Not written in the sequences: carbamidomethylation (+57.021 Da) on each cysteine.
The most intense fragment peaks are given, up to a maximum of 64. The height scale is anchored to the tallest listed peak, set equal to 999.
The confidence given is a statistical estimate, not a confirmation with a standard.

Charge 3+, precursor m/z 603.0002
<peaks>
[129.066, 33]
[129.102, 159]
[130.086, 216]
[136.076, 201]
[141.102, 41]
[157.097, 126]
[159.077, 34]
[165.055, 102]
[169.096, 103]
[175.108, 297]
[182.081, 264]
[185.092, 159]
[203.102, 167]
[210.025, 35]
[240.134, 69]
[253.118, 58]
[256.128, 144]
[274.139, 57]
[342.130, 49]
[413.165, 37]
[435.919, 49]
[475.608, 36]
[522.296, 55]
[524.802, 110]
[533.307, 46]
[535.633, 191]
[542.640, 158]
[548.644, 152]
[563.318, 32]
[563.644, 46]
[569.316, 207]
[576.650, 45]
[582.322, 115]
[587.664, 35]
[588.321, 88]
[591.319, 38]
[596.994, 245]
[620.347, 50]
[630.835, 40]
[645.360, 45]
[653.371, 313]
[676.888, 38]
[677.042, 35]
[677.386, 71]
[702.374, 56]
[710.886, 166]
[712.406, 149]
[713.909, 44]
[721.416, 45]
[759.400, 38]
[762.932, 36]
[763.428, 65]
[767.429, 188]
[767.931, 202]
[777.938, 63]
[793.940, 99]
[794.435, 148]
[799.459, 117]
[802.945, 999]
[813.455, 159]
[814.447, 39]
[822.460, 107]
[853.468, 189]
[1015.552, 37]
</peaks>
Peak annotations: {"y1 +Y": 182.081, "y2 +A": 253.118, "y10++": 524.802, "y12++ +KE": 653.371, "y13++ +D": 710.886, "y14++ +I": 767.429, "y15++ +A": 802.945, "y15+++": 535.633, "y16++ +T": 853.468, "y16+++": 569.316, "b2 +TT": 203.102, "b3 +A": 274.139, "b13++": 713.909, "b15++ +AG": 777.938, "b16++ +A": 813.455, "y13-NH3++": 702.374, "y15-H2O++": 793.940, "y15-NH3++": 794.435, "b2-H2O": 185.092, "b3-H2O": 256.128, "a2": 175.108, "precursor-H2O+++": 596.994, "int AG": 129.066, "immonium Y": 136.076, "y14++ 13C": 767.931}
Best match: TTAIDKEGRRAVKAGAY
Probability correct: 99%
PTMs: none; Calculated monoisotopic mass: 1805.9748 Da; Error: +2.2 ppm; Intensity explained: 63%; Cleavages seen: 9 of 16; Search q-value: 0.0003; Protein: E3 ubiquitin-protein ligase UBR1 (UBR1, Q8IWV7); Species: Homo sapiens; Measured neutral mass: 1805.979 Da; Termini: one end was not made by the enzyme

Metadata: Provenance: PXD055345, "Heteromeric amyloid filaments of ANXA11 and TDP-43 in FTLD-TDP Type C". Sample origin: Homo sapiens. The sample: material: prefrontal cortex, sarkosyl-insoluble filament extract; clinical group: FTLD-TDP type C; extract: sarkosyl-insoluble, chymotrypsin digest; fraction: 3. Digested with chymotrypsin. For these measurements the instrument was Q Exactive Plus and fragmentation was done by HCD.